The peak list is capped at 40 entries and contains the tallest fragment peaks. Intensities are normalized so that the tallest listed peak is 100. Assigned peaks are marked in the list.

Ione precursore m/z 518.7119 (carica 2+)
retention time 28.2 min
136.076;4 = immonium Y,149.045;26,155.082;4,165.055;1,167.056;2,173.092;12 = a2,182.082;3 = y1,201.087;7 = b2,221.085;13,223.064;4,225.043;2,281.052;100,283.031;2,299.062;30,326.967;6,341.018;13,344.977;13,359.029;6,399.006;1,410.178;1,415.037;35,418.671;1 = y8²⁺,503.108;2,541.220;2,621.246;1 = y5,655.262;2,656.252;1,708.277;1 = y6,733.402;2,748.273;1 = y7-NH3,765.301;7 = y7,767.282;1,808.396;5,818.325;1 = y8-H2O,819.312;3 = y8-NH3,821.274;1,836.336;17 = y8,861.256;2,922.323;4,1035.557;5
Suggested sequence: AEAGSGHMNY, probability 99%
Elemental formula: C42H61N13O16S
Precursor error: +1.2 ppm
Bonds covered: 5 of 9
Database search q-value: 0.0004
Residues whose order the peaks leave open: A1-E2, G6-N9

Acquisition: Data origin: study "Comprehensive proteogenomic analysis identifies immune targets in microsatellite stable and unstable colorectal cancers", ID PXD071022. This sample is of Homo sapiens origin. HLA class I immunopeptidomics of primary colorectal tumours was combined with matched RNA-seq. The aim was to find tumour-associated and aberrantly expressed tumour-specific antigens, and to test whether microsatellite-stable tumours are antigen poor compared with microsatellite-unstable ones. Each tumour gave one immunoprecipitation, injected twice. The sample: material: primary tumor tissue (colon); clinical group: colorectal signet ring cell carcinoma; extract: HLA class I peptides (W6/32 immunoprecipitation). Protease digestion: not performed. Mass spectrometer: Orbitrap Ascend.